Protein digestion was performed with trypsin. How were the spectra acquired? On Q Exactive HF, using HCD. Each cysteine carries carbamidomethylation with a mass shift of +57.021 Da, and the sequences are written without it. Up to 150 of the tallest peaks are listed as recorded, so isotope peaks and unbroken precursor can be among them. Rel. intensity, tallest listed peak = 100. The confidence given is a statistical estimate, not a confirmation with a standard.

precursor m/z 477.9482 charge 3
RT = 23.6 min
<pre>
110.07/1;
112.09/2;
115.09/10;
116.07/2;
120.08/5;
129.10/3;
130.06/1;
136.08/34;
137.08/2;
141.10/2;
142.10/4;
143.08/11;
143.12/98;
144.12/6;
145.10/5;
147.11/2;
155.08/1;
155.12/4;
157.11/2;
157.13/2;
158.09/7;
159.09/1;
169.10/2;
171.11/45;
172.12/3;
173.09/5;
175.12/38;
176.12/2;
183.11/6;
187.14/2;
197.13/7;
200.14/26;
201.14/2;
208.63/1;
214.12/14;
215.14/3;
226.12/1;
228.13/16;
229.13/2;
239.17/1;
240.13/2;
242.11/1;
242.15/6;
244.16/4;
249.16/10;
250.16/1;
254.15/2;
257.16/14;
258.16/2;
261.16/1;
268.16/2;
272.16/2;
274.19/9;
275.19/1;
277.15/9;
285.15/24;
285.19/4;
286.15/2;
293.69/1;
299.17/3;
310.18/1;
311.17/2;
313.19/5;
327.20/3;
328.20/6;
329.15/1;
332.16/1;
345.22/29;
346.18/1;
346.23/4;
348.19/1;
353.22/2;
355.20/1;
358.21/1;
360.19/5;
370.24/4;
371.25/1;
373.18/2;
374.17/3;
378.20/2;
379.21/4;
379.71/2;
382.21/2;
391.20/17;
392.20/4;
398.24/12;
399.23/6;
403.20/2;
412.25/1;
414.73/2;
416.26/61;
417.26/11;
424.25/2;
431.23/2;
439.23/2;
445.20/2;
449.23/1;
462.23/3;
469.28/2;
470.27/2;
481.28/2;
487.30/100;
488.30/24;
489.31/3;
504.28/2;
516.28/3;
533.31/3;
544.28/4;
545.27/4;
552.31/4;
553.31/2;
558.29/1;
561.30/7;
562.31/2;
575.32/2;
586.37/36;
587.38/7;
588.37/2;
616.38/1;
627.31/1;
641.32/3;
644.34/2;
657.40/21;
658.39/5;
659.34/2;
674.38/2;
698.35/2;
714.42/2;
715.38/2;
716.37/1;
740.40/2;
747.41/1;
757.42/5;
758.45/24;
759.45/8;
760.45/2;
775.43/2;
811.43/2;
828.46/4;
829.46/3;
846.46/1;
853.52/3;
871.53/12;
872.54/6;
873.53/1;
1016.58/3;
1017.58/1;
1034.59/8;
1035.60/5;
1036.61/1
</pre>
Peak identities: 112.09 R-NH3 immonium, 115.09 int. AA-CO, 136.08 Y immonium, 137.08 Y immonium M+1, 143.08 int. AA, 143.12 a2, 144.12 a2 M+1, 145.10 int. TA-CO, 155.08 int. TA-H2O, 157.11 y1-H2O, 158.09 y1-NH3, 171.11 b2, 172.12 b2 M+1, 173.09 int. TA, 175.12 y1, 176.12 y1 M+1, 187.14 int. LT-CO, 197.13 int. LT-H2O, 200.14 int. NL-CO, 201.14 int. NL-CO M+1, 208.63 y4^2, 214.12 int. VN, 215.14 int. LT, 228.13 int. NL, 229.13 int. NL M+1, 242.15 int. AVA, 249.16 int. LY-CO, 250.16 int. LY-CO M+1, 254.15 int. TAV-H2O, 257.16 a3, 258.16 a3 M+1, 272.16 int. TAV, 274.19 y2, 275.19 y2 M+1, 277.15 int. LY, 285.15 b3, 293.69 y6^2, 313.19 int. AVAA, 327.20 int. VNL, 328.20 y3-NH3, 345.22 y3, 346.23 y3 M+1, 360.19 int. YLT-H2O, 370.24 a4, 371.25 a4 M+1, 378.20 int. YLT, 391.20 int. NLY, 392.20 int. NLY M+1, 398.24 b4, 399.23 y4-NH3, 416.26 y4, 417.26 y4 M+1, 449.23 int. YLTA, 470.27 y5-NH3, 487.30 y5, 488.30 y5 M+1, 489.31 y5 M+2, 504.28 int. NLYL, 533.31 a5, 544.28 b5-NH3, 561.30 b5, 562.31 b5 M+1, 586.37 y6, 657.40 y7, 674.38 b6, 757.42 b7-H2O, 758.45 y8, 759.45 y8 M+1, 760.45 y8 M+2, 775.43 b7, 828.46 b8-H2O, 829.46 b8-H2O M+1, 846.46 b8, 853.52 y9-H2O, 871.53 y9, 872.54 y9 M+1, 1016.58 b10, 1017.58 b10 M+1, 1034.59 y10, 1035.60 y10 M+1, 1036.61 y10 M+2
Leading candidate: AVNLYLTAVAAAVR (prob. 0.99)
Modifications: none | Chemical formula: C65H110N18O18 | Monoisotopic mass: 1430.8245 Da | Precursor error: -1.2 ppm | Intensity explained: 85% | Precursor neutral mass: 1430.823 Da | Order not fixed by the main ion series: A1-V2